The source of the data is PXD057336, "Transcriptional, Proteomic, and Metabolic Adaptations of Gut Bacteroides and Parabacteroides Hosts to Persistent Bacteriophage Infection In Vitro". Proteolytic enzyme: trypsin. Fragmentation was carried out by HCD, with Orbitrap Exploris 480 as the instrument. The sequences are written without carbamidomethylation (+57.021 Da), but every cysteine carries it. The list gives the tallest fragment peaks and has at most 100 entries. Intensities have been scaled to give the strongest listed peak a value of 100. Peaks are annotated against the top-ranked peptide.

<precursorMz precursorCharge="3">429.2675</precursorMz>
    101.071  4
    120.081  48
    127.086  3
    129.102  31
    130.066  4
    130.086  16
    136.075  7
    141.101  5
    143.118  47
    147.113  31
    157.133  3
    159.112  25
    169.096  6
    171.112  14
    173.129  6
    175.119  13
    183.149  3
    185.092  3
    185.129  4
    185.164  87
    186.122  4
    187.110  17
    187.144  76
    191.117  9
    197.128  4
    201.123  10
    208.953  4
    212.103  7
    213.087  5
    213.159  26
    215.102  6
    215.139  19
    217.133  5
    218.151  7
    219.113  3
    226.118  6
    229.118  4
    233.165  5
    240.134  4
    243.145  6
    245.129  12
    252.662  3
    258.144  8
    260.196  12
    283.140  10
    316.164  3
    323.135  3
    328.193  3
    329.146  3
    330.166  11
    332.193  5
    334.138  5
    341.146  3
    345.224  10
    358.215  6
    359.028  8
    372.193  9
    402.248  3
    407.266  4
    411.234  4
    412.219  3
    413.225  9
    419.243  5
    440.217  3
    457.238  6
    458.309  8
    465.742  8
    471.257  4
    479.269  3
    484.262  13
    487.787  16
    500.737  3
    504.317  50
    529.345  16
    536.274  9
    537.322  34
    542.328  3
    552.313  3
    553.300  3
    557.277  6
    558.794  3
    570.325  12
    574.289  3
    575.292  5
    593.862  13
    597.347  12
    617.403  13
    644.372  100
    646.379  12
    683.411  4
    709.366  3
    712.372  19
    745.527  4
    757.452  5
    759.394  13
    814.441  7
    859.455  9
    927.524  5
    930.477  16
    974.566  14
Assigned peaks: 147.113 (y1); 260.196 (y2); 407.266 (y3); 504.317 (y4); 252.662 (y4 2+); 617.403 (y5); 974.566 (y8); 487.787 (y8 2+); 537.322 (y9 2+); 593.862 (y10 2+); 213.159 (b2); 129.102 (y1-H2O); 130.086 (y1-NH3); 479.269 (y8-NH3 2+); 185.164 (a2); 329.146 (int VDN); 358.215 (int IPF); 457.238 (int VDNK); 471.257 (int DNKI); 120.081 (Imm-F)
Best hit: VIVDNKIPFIK 0.99
Mods: none | Molecular formula: C62H104N14O15 | Bond coverage: 8 of 10 | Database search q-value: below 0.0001 | Source protein: Erythronate-4-phosphate dehydrogenase (pdxB, A0A6N2X0Z5) | Taxon: Bacteroides intestinalis | Neutral mass: 1284.781 Da
Looks chimeric with: GLSVAFDLATHR/3 at m/z 429.57, with 171.112 (b2); 175.119 (y1); 258.144 (b3); 413.225 (y3); 484.262 (y4); 597.347 (y5); 712.372 (y6); 930.477 (y8)